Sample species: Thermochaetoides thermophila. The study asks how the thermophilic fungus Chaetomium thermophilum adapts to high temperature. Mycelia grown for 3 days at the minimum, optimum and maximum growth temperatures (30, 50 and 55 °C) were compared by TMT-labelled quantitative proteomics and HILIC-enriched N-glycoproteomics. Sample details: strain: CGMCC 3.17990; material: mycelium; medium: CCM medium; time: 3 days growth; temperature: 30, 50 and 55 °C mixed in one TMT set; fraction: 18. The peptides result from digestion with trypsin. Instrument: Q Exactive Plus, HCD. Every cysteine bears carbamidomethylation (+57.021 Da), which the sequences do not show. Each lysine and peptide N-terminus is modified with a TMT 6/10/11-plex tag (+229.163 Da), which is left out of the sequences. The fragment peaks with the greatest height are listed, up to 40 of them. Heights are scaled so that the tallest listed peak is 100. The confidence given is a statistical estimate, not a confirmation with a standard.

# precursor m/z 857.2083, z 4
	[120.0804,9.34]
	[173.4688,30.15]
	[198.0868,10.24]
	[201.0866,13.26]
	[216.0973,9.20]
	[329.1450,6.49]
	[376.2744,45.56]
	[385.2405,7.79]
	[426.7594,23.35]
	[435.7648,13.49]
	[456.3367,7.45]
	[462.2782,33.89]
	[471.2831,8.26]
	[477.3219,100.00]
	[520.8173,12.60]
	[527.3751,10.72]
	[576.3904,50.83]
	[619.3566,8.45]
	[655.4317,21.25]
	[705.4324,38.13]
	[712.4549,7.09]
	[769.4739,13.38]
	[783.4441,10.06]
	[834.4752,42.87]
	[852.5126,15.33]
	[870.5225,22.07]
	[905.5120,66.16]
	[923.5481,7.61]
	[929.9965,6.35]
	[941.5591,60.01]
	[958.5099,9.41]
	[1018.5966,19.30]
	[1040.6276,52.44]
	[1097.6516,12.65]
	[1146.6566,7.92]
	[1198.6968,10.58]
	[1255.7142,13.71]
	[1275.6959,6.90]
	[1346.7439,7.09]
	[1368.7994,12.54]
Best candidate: LLAQGGTAVGTGINTYEGFAEQIAEEVTK
Estimated probability: 99%
Close rivals: none found
PTMs: only the fixed ones | Elemental formula: C146[13C]8H247N35[15N]2O50 | Precursor error: -2.6 ppm | Protein match: fumarate hydratase (CTHT_0012530, G0S168) | Position in protein: 301-329 | Species: Chaetomium thermophilum | Precursor neutral mass: 3424.804 Da
Peak identities:
mz,ion
120.08,F immonium
198.09,int. NT-H2O
201.09,int. AE
216.10,int. NT
329.15,int. AEQ
376.27,y1+
456.34,b2+
477.32,y2+
527.38,b3+
576.39,y3+
655.43,b4+
705.43,y4+
712.45,b5+
769.47,b6+
834.48,y5+
852.51,b7-H2O+
870.52,b7+
905.51,y6+
923.55,b8-H2O+
941.56,b8+
1018.60,y7+
1040.63,b9+
1097.65,b10+
1146.66,y8+
1198.70,b11+
1255.71,b12+
1275.70,y9+
1346.74,y10+
1368.80,b13+